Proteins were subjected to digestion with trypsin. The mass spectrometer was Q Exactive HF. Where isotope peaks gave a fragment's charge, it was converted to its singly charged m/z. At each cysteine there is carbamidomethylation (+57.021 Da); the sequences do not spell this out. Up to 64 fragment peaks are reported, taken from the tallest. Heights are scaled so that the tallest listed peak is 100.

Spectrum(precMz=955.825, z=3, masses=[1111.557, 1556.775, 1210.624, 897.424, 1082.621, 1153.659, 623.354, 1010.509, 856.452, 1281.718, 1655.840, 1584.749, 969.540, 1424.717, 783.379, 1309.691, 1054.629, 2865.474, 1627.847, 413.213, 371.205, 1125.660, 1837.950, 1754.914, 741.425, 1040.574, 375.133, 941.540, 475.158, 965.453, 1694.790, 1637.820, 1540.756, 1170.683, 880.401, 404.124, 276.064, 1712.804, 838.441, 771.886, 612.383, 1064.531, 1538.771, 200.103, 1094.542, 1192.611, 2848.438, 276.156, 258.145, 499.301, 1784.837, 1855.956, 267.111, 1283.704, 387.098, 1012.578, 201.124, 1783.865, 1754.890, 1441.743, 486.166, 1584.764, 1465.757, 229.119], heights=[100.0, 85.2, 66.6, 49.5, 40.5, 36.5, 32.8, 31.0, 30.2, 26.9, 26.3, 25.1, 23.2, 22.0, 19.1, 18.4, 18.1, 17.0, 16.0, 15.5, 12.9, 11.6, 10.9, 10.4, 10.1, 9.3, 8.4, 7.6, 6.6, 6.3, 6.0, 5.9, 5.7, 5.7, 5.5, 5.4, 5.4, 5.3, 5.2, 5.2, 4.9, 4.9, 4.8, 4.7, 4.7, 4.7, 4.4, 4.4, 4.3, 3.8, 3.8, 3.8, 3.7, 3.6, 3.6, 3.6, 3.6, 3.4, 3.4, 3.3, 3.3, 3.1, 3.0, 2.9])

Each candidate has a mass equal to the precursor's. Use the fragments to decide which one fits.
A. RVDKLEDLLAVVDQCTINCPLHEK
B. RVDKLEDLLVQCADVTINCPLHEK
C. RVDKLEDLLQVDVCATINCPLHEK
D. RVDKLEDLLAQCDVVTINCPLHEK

Answer: D
The number of matched b and y ions is 19 for A, 19 for B, 17 for C and 26 for D.

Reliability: 99%
Interpreted peaks: 200.10 -> internal AQ, 201.12 -> internal VT, 229.12 -> internal DL, 258.15 -> y2-H2O, 267.11 -> internal HE, 276.06 -> internal CD, 276.16 -> y2, 371.21 -> b3, 375.13 -> internal CDV, 404.12 -> internal QCD, 413.21 -> y3, 475.16 -> internal AQCD, 499.30 -> b4, 612.38 -> b5, 623.35 -> y5, 741.43 -> b6, 783.38 -> y6, 838.44 -> b7-H2O, 856.45 -> b7, 880.40 -> y7-NH3, 897.42 -> y7, 941.54 -> a8, 969.54 -> b8, 1010.51 -> y8, 1054.63 -> a9, 1082.62 -> b9, 1111.56 -> y9, 1125.66 -> a10, 1153.66 -> b10, 1192.61 -> y10-H2O, 1210.62 -> y10, 1281.72 -> b11, 1309.69 -> y11, 1424.72 -> y12, 1441.74 -> b12, 1538.77 -> b13-H2O, 1556.78 -> b13, 1584.75 -> y13, 1627.85 -> a14, 1637.82 -> b14-H2O, 1655.84 -> b14, 1694.79 -> y14-H2O, 1712.80 -> y14, 1754.91 -> b15, 1837.95 -> b16-H2O, 1855.96 -> b16, 2865.47 -> parent